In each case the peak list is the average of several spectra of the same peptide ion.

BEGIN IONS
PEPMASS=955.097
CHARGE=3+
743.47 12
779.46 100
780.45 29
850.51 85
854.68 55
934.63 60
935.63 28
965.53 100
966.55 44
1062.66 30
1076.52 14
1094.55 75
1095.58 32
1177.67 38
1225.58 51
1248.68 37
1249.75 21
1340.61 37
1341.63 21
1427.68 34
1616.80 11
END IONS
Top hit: LRPGQPDAVQDASTSDMEDASTSSGGQR [90%]
Elemental formula: C112H183N37O49S; Calculated mass: 2862.2686 Da; Intensity explained: 91%; Backbone bonds with an ion: 11 of 27
Interpreted peaks:
  779.46 y8
  780.45 y8 13C
  850.51 y9
  934.63 b9
  935.63 b9 13C
  965.53 y10
  966.55 y10 13C
  1062.66 b10
  1076.52 y11-H2O
  1094.55 y11
  1095.58 y11 13C
  1177.67 b11
  1225.58 y12
  1248.68 b12
  1249.75 b12 13C
  1340.61 y13
  1341.63 y13 13C
  1427.68 y14

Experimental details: Organism: Zea mays. MS/MS fragmentation: HCD. Expect fragment mass errors of up to 0.5 m/z.